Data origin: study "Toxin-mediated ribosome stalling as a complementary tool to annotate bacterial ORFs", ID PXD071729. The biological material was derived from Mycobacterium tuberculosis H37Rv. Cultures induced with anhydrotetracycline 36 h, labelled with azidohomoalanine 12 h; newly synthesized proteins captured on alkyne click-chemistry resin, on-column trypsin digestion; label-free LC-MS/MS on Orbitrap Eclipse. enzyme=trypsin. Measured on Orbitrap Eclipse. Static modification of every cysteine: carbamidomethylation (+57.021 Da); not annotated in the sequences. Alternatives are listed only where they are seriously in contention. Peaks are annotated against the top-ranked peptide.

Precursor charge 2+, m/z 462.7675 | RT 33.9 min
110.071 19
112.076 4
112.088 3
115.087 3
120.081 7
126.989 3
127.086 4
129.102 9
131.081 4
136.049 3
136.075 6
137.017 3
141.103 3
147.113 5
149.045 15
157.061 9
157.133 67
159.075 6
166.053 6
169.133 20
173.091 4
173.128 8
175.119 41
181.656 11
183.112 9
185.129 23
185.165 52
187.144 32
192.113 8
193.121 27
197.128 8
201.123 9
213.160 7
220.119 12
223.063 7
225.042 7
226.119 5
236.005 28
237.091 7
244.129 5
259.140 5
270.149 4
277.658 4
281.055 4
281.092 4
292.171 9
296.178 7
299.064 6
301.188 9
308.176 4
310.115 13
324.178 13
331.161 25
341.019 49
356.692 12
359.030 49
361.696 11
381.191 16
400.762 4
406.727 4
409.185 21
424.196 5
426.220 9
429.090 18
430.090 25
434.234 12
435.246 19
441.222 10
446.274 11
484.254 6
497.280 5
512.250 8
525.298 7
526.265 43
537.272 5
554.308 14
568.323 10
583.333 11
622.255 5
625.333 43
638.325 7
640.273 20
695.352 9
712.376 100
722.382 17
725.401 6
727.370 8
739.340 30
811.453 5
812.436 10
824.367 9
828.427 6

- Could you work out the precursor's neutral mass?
  923.520 Da. Working: subtract the proton mass 1.00728 from the m/z, then multiply by 2.

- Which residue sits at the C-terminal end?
  R, arginine.

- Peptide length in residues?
  8 residues.

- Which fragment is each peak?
  175.119 [y(1)] | 441.222 [y(3)] | 554.308 [y(4)] | 277.658 [y(4)²⁺] | 625.333 [y(5)] | 712.376 [y(6)] | 356.692 [y(6)²⁺] | 811.453 [y(7)] | 213.160 [b(2)] | 424.196 [y(3)-NH3] | 537.272 [y(4)-NH3] | 695.352 [y(6)-NH3] | 185.165 [a(2)] | 110.071 [Imm-H] | 112.088 [Imm-R-NH3]

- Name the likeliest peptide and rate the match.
  LVSALHER
Est. probability: 99%

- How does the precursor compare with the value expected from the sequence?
  The expected m/z is 462.7667, making the error +1.7 ppm.